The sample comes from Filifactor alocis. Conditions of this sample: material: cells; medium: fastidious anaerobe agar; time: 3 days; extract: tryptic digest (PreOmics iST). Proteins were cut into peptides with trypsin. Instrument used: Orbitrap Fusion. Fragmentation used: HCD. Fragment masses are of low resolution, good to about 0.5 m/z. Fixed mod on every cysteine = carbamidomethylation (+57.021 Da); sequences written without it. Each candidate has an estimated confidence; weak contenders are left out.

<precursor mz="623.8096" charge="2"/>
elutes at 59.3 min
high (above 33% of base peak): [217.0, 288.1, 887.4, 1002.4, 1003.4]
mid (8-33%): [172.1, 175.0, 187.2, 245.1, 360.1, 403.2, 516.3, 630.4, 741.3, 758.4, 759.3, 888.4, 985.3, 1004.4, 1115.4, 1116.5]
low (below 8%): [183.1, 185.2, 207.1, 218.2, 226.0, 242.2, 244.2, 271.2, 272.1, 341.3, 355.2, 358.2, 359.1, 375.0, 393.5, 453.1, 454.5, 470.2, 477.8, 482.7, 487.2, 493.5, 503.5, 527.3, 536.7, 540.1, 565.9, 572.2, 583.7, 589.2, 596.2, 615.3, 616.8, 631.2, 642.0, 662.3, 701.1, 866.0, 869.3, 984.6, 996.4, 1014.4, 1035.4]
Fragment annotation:
175.0 → y1
288.1 → y2
403.2 → y3
516.3 → y4
630.4 → y5
758.4 → y6
887.4 → y7
1002.4 → y8
1115.4 → y9
245.1 → b2
360.1 → b3
741.3 → y6-NH3
869.3 → y7-H2O
985.3 → y8-NH3
217.0 → a2
589.2 → a5
759.3 → y6 13C
888.4 → y7 13C
1003.4 → y8 13C
1116.5 → y9 13C
Sequence: MLDEQNLDIR
Est. probability: 99%
Next best: none in contention
Modifications: none
Elemental formula: C51H87N15O19S
Calculated monoisotopic mass: 1245.6023 Da
Mass error: +1.9 ppm
Backbone bonds with an ion: 9 of 9
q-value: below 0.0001
Protein: UPF0210 protein HMPREF0389_00397 (HMPREF0389_00397, D6GS41)
Residues: 12-21
Precursor neutral mass: 1245.605 Da